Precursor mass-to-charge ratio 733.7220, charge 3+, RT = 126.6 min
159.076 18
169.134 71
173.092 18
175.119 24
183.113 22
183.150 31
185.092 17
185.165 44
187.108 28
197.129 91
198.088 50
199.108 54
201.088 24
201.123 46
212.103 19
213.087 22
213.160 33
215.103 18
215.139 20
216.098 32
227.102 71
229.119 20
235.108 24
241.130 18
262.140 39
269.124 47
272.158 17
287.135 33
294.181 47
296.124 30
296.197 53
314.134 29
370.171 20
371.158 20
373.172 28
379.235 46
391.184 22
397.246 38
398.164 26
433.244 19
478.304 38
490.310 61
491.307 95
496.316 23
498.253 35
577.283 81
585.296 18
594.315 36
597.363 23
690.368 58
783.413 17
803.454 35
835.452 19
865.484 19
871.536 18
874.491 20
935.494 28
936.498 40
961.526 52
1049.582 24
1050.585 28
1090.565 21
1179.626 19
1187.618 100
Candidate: PVVTVTGQTEPESALISVEDK, probability 99%
Calculated mass: 2198.1318 Da
Cleavages seen: 14 of 20
Protein match: Integrin alpha pat-2 (pat-2, P34446)
Location: 475-495
Ion assignments: 262.140 y2 | 391.184 y3 | 577.283 y5 | 690.368 y6 | 803.454 y7 | 874.491 y8 | 961.526 y9 | 1090.565 y10 | 1187.618 y11 | 594.315 y11(2+) | 197.129 b2 | 296.197 b3 | 397.246 b4 | 496.316 b5 | 597.363 b6 | 373.172 y3-H2O | 379.235 b4-H2O | 478.304 b5-H2O | 865.484 b9-H2O | 169.134 a2 | 159.076 internal TG | 183.113 internal VT-H2O | 187.108 internal SV | 199.108 internal EP-CO | 201.123 internal VT | 227.102 internal EP | 229.119 internal VE | 269.124 internal TGQ-H2O | 287.135 internal TGQ | 296.124 internal PES-H2O | 314.134 internal PES | 498.253 internal PESAL

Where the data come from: Species listed for the study: Caenorhabditis elegans and Homo sapiens. The protease here was trypsin. Acquisition details: instrument Q Exactive HF, fragmentation HCD.